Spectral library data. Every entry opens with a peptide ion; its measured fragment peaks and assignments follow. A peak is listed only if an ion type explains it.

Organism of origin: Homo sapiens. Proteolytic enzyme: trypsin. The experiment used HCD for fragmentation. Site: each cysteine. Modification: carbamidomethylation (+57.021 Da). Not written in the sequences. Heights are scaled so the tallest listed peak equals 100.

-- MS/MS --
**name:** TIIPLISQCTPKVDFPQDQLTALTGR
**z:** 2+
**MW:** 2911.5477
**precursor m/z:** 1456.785
mz:187.1439 RelativeIntensity:18 assignment:a2
mz:211.1430 RelativeIntensity:18 assignment:internal IP
mz:215.1385 RelativeIntensity:35 assignment:b2
mz:232.1397 RelativeIntensity:15 assignment:y2
mz:333.1874 RelativeIntensity:22 assignment:y3
mz:446.2738 RelativeIntensity:14 assignment:y4
mz:538.3629 RelativeIntensity:19 assignment:b5
mz:618.3545 RelativeIntensity:16 assignment:y6
mz:651.4447 RelativeIntensity:22 assignment:b6
mz:859.4992 RelativeIntensity:69 assignment:y8
mz:1127.6273 RelativeIntensity:14 assignment:b10
mz:1128.6273 RelativeIntensity:14 assignment:b10 M+1
mz:1131.5663 RelativeIntensity:26 assignment:y20(2+)
mz:1199.6392 RelativeIntensity:48 assignment:y11
mz:1293.1827 RelativeIntensity:100 assignment:y23(2+)
mz:1346.7009 RelativeIntensity:68 assignment:y12
mz:1451.8248 RelativeIntensity:19 assignment:b13
mz:1461.7283 RelativeIntensity:38 assignment:y13
mz:1566.8546 RelativeIntensity:40 assignment:b14
mz:1785.9562 RelativeIntensity:39 assignment:y16
mz:2054.0691 RelativeIntensity:16 assignment:b18
Confidence: secure, 99%

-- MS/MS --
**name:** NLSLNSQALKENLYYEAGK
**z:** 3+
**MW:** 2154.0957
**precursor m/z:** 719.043
mz:129.1031 RelativeIntensity:12 assignment:y1-H2O
mz:136.0759 RelativeIntensity:11 assignment:Y immonium
mz:147.1131 RelativeIntensity:8 assignment:y1
mz:173.1294 RelativeIntensity:7 assignment:internal LS-CO
mz:183.1134 RelativeIntensity:20 assignment:internal LS-H2O
mz:200.1402 RelativeIntensity:100 assignment:a2
mz:201.1245 RelativeIntensity:6 assignment:internal LS
mz:204.1349 RelativeIntensity:11 assignment:y2
mz:211.1082 RelativeIntensity:9 assignment:b2-NH3
mz:228.1355 RelativeIntensity:37 assignment:b2
mz:275.1716 RelativeIntensity:18 assignment:y3
mz:297.1569 RelativeIntensity:10 assignment:b3-H2O
mz:315.1667 RelativeIntensity:8 assignment:b3
mz:401.1796 RelativeIntensity:3 assignment:internal NSQA
mz:404.2147 RelativeIntensity:11 assignment:y4
mz:567.2767 RelativeIntensity:14 assignment:y5
mz:730.3485 RelativeIntensity:13 assignment:y6
mz:807.4134 RelativeIntensity:11 assignment:y14(2+)
mz:864.4461 RelativeIntensity:14 assignment:y15(2+)
mz:864.9399 RelativeIntensity:21 assignment:y15(2+) M+1
mz:920.9812 RelativeIntensity:11 assignment:y16(2+)
mz:921.4860 RelativeIntensity:16 assignment:y16(2+) M+1
mz:955.4948 RelativeIntensity:4 assignment:y17-H2O(2+)
mz:955.9856 RelativeIntensity:7 assignment:y17-NH3(2+)
mz:956.4927 RelativeIntensity:9 assignment:y17-NH3(2+) M+1
mz:964.4955 RelativeIntensity:64 assignment:y17(2+)
mz:1086.5159 RelativeIntensity:9 assignment:y9
mz:1214.6097 RelativeIntensity:13 assignment:y10
mz:1327.6927 RelativeIntensity:7 assignment:y11
mz:1398.7213 RelativeIntensity:8 assignment:y12
Confidence: secure, 99%